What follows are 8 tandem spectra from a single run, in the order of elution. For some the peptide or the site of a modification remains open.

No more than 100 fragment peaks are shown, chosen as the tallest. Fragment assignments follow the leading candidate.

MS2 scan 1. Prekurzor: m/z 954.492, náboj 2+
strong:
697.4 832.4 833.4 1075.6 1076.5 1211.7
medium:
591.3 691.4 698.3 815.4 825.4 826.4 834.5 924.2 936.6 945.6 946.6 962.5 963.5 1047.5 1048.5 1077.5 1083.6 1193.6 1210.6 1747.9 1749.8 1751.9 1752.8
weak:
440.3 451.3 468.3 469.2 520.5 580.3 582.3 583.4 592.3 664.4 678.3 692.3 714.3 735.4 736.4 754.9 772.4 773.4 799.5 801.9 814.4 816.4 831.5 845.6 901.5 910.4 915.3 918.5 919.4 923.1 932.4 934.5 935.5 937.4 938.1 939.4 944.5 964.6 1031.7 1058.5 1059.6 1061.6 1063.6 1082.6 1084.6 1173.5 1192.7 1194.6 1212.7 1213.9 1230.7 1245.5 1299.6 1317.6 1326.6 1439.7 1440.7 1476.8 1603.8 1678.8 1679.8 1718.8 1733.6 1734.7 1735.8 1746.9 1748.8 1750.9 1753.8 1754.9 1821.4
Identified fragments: y(8) at 832.4 | b(6) at 1075.6 | b(3) at 697.4 | b(8)-H2O at 1211.7 | b(5) at 962.5 | b(3) iso1 at 698.3 | y(11) at 1210.6 | b(4) at 825.4 | y(5) at 591.3 | y(11)-NH3 at 1193.6 | a(6) at 1047.5 | b(4) iso1 at 826.4 | y(8)-NH3 at 815.4 | y(11)-NH3 iso1 at 1194.6 | a(5) at 934.5 | y(10) at 1082.6 | b(1) at 468.3 | b(2) at 582.3 | y(8)-H2O at 814.4 | y(8)-NH3 iso1 at 816.4 | b(6)-NH3 at 1058.5 | b(9)-NH3 at 1299.6 | a(1) at 440.3 | y(13) at 1439.7 | y(7) at 735.4 | b(1) iso1 at 469.2 | b(2) iso1 at 583.4
Best hit: (+304.21)-YNDQHIPGSPFTAR at M+1
Match probability: 50%
Competing matches: (+304.21)-YNDQ(+0.98)HIPGSPFTAR (45%)
Species: Rattus norvegicus

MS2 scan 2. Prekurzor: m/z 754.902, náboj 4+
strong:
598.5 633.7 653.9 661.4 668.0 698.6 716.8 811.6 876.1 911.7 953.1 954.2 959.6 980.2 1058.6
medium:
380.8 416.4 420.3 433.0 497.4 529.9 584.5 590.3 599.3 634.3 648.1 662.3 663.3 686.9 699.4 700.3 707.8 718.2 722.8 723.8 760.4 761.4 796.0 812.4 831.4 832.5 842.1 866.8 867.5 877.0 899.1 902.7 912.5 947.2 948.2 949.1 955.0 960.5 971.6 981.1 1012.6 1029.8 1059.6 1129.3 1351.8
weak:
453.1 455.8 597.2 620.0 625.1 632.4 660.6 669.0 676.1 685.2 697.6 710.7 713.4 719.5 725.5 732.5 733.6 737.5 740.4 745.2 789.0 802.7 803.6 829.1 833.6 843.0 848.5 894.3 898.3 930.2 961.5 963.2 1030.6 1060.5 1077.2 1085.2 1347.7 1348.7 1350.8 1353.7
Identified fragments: y(13) 2+ at 911.7 | y(12) 2+ at 876.1 | y(14) 2+ at 980.2 | y(14) 3+ at 653.9 | y(11) 2+ at 811.6 | b(4) at 661.4 | b(9) 2+ at 598.5 | b(8) at 1058.6 | y(8) 2+ at 668.0 | b(11) 2+ at 698.6 | b(10) 2+ at 633.7 | b(7) at 959.6 | y(21) 3+ or y(12)-H2O 2+ at 866.8 | b(4) iso1 at 662.3 | b(8) iso1 at 1059.6 | b(5) at 760.4 | b(14) 2+ at 842.1 | b(16) 2+ or b(21) 3+ at 948.2 | b(6) at 831.4 | y(5) 2+ at 497.4 | b(6) 2+ at 416.4 | b(7) iso1 at 960.5 | y(15) 2+ at 1029.8 | y(12) 3+ at 584.5 | y(4) 2+ at 433.0 | b(1) at 420.3 | b(5) iso1 at 761.4 | y(15) 3+ at 686.9 | b(6) iso1 at 832.5 | b(3) at 590.3 | y(17) 2+ at 1129.3 | b(17) 2+ at 1012.6 | b(18) 2+ at 1077.2
Best hit: (+304.21)-DLGAVAQVHAEN(+0.98)GDIVEEEQK(+304.21)R
Match probability: 95%
Bonds covered: 13 of 21
Species: Rattus norvegicus
Order not shown by the fragments: L2-G3, N12-D14, I15-E17, E19-R22

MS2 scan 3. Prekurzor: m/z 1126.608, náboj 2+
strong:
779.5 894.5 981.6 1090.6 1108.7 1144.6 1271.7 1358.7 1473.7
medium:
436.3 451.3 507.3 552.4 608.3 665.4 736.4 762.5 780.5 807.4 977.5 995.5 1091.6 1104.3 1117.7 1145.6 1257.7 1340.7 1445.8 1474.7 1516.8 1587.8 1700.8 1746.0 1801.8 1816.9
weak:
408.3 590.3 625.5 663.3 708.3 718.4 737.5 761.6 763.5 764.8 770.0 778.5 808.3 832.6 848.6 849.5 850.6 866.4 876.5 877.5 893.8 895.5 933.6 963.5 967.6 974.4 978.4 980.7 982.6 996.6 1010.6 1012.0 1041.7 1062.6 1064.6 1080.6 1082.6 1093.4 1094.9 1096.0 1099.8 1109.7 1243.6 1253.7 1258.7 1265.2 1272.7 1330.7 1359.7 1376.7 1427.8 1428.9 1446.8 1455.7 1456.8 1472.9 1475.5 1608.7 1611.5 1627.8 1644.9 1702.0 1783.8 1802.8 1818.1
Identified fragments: y(4) at 779.5 | b(11) at 1473.7 | y(5) or b(6) at 894.5 | b(8) at 1108.7 | y(6) at 981.6 | b(9) at 1271.7 | y(9) at 1358.7 | y(7) at 1144.6 | b(8)-H2O at 1090.6 | b(5) at 807.4 | y(2) at 552.4 | b(4) at 736.4 | y(10) at 1445.8 | y(1) at 451.3 | b(7) at 995.5 | y(8) at 1257.7 | b(7)-H2O at 977.5 | b(11) iso1 at 1474.7 | y(11) at 1516.8 | y(3) at 665.4 | precursor-H2O 2+ at 1117.7 | y(4) iso1 at 780.5 | b(1) at 436.3 | b(13) at 1700.8 | b(2) at 507.3 | y(14) at 1816.9 | b(14) at 1801.8 | b(3) at 608.3 | y(13) at 1746.0 | b(12) at 1587.8 | y(7) iso1 at 1145.6 | y(4)-NH3 at 762.5 | b(8) iso1 at 1109.7 | b(11)-H2O at 1455.7 | b(9) iso1 at 1272.7 | y(9) iso1 at 1359.7 | y(12) at 1644.9 | a(7) at 967.6 | b(4)-H2O at 718.4 | y(6)-H2O at 963.5 | y(6) iso1 at 982.6 | y(4)-H2O at 761.6 | y(4)-NH3 iso1 at 763.5 | a(8) at 1080.6 | b(7) iso1 at 996.6 | y(10) iso1 at 1446.8 | b(4) iso1 at 737.5 | a(6) at 866.4 | b(3)-H2O at 590.3 | y(12)-NH3 at 1627.8 | b(13) iso1 at 1702.0 | y(10)-H2O at 1427.8 | a(1) at 408.3 | y(8) iso1 at 1258.7 | b(14) iso1 at 1802.8 | b(5) iso1 at 808.3 | y(10)-H2O iso1 at 1428.9 | y(14) iso1 at 1818.1
Best hit: (+304.21)-MATQASTLYSN(+0.98)NITK(+304.21)
Match probability: 95%
Bonds covered: 13 of 14
Species: Rattus norvegicus
Order not shown by the fragments: S10-N11

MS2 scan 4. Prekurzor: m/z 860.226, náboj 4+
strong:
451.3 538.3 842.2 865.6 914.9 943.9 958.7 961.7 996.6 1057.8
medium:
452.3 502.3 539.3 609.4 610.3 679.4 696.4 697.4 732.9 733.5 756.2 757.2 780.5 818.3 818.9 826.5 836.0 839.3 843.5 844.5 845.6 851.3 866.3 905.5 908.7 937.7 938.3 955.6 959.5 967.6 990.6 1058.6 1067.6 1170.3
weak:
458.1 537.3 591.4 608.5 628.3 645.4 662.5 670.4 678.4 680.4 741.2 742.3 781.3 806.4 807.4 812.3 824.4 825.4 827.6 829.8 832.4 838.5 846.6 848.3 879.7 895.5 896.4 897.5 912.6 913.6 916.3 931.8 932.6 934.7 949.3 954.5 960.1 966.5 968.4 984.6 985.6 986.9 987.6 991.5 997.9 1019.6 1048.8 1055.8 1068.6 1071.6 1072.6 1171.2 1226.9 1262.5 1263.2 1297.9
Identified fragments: y(2) at 538.3 | b(13) 2+ at 958.7 | y(14) 2+ or b(15) 2+ at 1057.8 | y(1) at 451.3 | y(3) at 609.4 | y(4) at 696.4 | y(7)-H2O at 967.6 | y(2) iso1 at 539.3 | y(5) at 843.5 | b(12)-H2O 2+ at 733.5 | y(4) iso1 at 697.4 | y(1) iso1 at 452.3 | b(6) at 845.6 | y(3) iso1 at 610.3 | y(5) iso1 at 844.5 | y(4)-H2O at 678.4 | y(3)-H2O at 591.4 | b(4) at 645.4 | b(6) iso1 at 846.6 | b(8) at 1019.6
Best hit: (+304.21)-GAIVTVSSGSC(+57.02)C(+57.02)K(+304.21)PTPQLAAFSASK(+304.21) at M+1
Match probability: 99%
Bonds covered: 9 of 24
Species: Rattus norvegicus
Order not shown by the fragments: G1-V4, T5-V6, G9-K13, P14-A20

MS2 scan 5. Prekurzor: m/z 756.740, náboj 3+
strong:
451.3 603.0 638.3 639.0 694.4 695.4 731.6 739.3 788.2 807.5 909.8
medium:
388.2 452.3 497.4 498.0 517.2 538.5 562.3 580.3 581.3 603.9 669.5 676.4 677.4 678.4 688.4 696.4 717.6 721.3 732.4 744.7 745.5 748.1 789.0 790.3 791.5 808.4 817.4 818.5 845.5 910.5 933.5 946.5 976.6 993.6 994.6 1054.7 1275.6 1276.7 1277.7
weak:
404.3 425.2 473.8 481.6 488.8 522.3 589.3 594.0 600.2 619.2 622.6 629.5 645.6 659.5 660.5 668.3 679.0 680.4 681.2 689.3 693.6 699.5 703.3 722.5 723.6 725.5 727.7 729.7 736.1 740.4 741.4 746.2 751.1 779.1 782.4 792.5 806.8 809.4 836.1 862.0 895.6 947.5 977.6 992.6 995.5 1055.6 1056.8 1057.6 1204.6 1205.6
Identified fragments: b(10) 2+ at 731.6 | y(3) at 694.4 | b(11) 2+ at 788.2 | b(9) 2+ at 638.3 | b(13) 2+ at 909.8 | b(8) 2+ at 603.0 | y(3) iso1 at 695.4 | y(1) at 451.3 | y(4) at 807.5 | y(2) at 580.3 | y(3)-NH3 at 677.4 | b(9) at 1275.6 | y(4) iso1 at 808.4 | b(7) 2+ at 538.5 | y(5) at 993.6 | y(5) iso1 at 994.6 | y(3)-H2O at 676.4 | b(5) at 817.4 | y(9)-H2O 2+ at 717.6 | y(2) iso1 at 581.3 | y(3)-NH3 iso1 at 678.4 | b(6) at 946.5 | y(5)-NH3 at 976.6 | y(1) iso1 at 452.3 | b(4) at 688.4 | y(2)-H2O at 562.3 | b(6) iso1 at 947.5 | b(3) at 589.3 | b(8) at 1204.6 | b(1) at 404.3 | b(4) iso1 at 689.3 | y(5)-NH3 iso1 at 977.6
Best hit: (+304.21)-VANVEEEEAWINEK(+304.21)
Match probability: 99%
Bonds covered: 12 of 13
Order not shown by the fragments: A2-N3

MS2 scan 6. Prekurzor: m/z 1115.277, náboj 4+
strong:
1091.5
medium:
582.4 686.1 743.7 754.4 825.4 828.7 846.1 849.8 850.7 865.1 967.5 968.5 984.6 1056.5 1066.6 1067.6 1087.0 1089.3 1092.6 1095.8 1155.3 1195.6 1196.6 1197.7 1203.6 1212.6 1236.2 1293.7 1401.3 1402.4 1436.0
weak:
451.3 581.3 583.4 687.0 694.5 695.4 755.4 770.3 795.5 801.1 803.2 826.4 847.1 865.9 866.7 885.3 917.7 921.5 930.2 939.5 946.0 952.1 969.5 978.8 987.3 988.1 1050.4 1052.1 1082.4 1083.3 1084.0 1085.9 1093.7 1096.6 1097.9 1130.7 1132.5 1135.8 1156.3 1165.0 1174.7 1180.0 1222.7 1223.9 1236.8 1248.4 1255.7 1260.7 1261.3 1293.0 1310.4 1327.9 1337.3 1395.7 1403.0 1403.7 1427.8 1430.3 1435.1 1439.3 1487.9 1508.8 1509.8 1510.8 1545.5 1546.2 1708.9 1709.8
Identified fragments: b(8) at 1195.6 | b(17)-H2O 2+ or b(17)-NH3 2+ at 1087.0 | b(8) iso1 at 1196.6 | b(6) at 967.5 | y(2) at 582.4 | y(7) 2+ at 686.1 | y(22) 3+ at 1056.5 | y(29) 3+ at 1293.7 | y(8) 2+ at 743.7 | y(4) at 754.4 | y(5) at 825.4 | b(6) iso1 at 968.5 | b(7) at 1066.6 | y(4) iso1 at 755.4 | b(11) iso1 at 1509.8 | y(2) iso1 at 583.4 | b(3) at 694.5 | b(11) at 1508.8 | y(5) iso1 at 826.4 | b(2) at 581.3 | b(4) at 795.5 | y(1) at 451.3 | b(13) iso1 at 1709.8 | b(13) at 1708.9
Best hit: (+304.21)-EFITGDVEPTDAESAWHS(+79.97)ENEEDDK(+304.21)LAGDMK(+304.21)
Match probability: 70%
Competing matches: (+304.21)-EFITGDVEPTDAES(+79.97)AWHSENEEDDK(+304.21)LAGDMK(+304.21) (15%)

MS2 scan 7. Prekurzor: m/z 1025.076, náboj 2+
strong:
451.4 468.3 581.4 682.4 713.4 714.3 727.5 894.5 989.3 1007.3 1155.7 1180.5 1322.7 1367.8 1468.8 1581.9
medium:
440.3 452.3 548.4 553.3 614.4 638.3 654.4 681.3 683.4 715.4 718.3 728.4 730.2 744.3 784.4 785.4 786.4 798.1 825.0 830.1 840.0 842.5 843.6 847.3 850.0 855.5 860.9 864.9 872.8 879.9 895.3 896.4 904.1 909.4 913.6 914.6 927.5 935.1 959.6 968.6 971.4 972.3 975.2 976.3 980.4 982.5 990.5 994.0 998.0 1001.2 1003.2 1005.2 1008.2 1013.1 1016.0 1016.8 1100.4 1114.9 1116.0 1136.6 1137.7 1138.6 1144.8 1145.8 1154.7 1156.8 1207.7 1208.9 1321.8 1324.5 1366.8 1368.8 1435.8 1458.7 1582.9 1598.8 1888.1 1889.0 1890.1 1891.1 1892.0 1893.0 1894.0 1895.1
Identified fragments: y(9) at 1367.8 | y(3) at 727.5 | b(3) at 682.4 | b(9) at 1322.7 | b(2) at 581.4 | y(10) at 1468.8 | b(1) at 468.3 | b(5) at 894.5 | y(7) at 1155.7 | y(1) at 451.4 | y(11) at 1581.9 | y(4) at 842.5 | y(2) at 614.4 | precursor-H2O 2+ at 1016.0 | y(5) at 913.6 | b(11) at 1598.8 | b(5) iso1 at 895.3 | b(7) at 1136.6 | b(10) at 1435.8 | b(8) at 1207.7 | y(9) iso1 at 1368.8 | y(3) iso1 at 728.4 | y(5) iso1 at 914.6 | b(3) iso1 at 683.4 | a(1) at 440.3 | y(11) iso1 at 1582.9 | a(2) at 553.3 | a(3) at 654.4 | y(4) iso1 at 843.6 | y(1) iso1 at 452.3 | y(7) iso1 at 1156.8
Best hit: (+304.21)-YITPDQ(+0.98)LADLYK(+304.21)
Match probability: 95%
Bonds covered: 9 of 11
Order not shown by the fragments: P4-D5, Q6-L7

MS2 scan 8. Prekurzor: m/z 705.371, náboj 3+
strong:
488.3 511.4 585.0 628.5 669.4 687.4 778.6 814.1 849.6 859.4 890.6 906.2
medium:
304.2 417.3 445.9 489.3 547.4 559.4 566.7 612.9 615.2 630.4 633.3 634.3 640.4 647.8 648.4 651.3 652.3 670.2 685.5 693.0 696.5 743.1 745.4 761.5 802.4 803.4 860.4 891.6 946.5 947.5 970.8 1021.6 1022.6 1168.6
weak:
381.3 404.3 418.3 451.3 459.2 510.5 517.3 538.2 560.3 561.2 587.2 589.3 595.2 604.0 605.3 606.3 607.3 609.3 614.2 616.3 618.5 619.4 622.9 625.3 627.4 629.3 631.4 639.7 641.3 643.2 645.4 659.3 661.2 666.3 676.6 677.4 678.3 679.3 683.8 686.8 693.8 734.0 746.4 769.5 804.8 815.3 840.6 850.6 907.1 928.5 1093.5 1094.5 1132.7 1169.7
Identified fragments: b(13) 2+ at 814.1 | b(7) 2+ at 585.0 | b(14) 2+ at 849.6 | b(8) 2+ at 628.5 | y(4) at 488.3 | y(9) at 859.4 | b(15) 2+ at 906.2 | b(6) 2+ at 511.4 | b(12) 2+ at 778.6 | b(5) at 890.6 | y(10) at 946.5 | y(8) at 802.4 | y(5) at 559.4 | b(6) at 1021.6 | y(3) at 417.3 | b(3) at 648.4 | b(5) 2+ at 445.9 | b(10) 2+ at 685.5 | b(9)-H2O 2+ at 647.8 | b(16) 2+ at 970.8 | y(9) iso1 at 860.4 | y(2) at 304.2 | b(7) at 1168.6 | y(6) at 630.4 | y(7) at 745.4 | b(5) iso1 at 891.6 | b(4) at 761.5 | y(4) iso1 at 489.3 | y(10) iso1 at 947.5 | y(8) iso1 at 803.4 | y(11) 2+ at 547.4 | b(6) iso1 at 1022.6 | y(12) 2+ at 612.9 | y(11) at 1093.5 | y(5) iso1 at 560.3 | b(7) iso1 at 1169.7 | b(2) at 517.3 | y(3) iso1 at 418.3 | y(6) iso1 at 631.4 | b(1) at 404.3 | y(7) iso1 at 746.4 | y(11) iso1 at 1094.5
Best hit: (+304.21)-VLMLEMFSGGDAAALER
Match probability: 99%
Bonds covered: 16 of 16
Species: Rattus norvegicus
Order not shown by the fragments: none

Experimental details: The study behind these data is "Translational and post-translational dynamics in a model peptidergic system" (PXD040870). Organism(s): Rattus norvegicus. Experimental condition: strain: Sprague Dawley; material: supraoptic nucleus (neuronal cell bodies); group: treatments mixed within TMT plex: control and 48 h water deprivation; fraction: 12. Enzymatic digestion was performed using trypsin. Data were collected with CID fragmentation on Orbitrap Fusion Lumos. MS2 resolution: low (0.5 m/z tolerance).